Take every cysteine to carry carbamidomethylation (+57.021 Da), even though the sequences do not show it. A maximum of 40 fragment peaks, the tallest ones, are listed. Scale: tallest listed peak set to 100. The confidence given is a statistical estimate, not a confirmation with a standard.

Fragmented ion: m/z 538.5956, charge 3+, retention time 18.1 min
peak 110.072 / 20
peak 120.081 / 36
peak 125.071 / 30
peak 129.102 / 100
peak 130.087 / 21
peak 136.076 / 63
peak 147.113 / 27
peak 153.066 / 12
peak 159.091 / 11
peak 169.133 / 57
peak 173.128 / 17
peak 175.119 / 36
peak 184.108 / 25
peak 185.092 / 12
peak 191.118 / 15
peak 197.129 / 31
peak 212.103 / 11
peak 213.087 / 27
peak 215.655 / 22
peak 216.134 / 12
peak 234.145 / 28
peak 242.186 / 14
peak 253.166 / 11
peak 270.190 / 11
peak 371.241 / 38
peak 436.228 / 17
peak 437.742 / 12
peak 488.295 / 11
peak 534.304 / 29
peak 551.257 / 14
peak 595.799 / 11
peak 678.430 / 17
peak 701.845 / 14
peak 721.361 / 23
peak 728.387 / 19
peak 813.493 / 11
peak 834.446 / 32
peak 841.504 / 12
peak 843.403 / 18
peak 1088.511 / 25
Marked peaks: {"136.08": "Y immonium", "371.24": "y3", "120.08": "F immonium", "175.12": "y1", "534.30": "y4", "184.11": "a2", "110.07": "H immonium", "728.39": "y6", "843.40": "y7", "701.85": "y12++", "595.80": "y10++", "212.10": "b2"}
Proposed peptide: NPPDFSIDGHYPVR
Match confidence: 99%
Lower-ranked matches: none
Mods: none | Formula: C73H104N20O22 | Intensity explained: 34% | Bond coverage: 7 of 13 | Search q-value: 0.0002 | Taxon: Brachypodium distachyon | Order taken from the database: N1-P2, P3-D4, F5-I7, G9-H10, P12-V13

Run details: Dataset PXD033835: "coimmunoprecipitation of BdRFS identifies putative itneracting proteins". Taxonomy: Brachypodium distachyon. Recorded for this sample: material: leaf; health: healthy; extract: co-immunoprecipitation eluate, in-gel trypsin digest. Cleaved with trypsin. Instrument used: Q Exactive HF. Fragmentation used: HCD.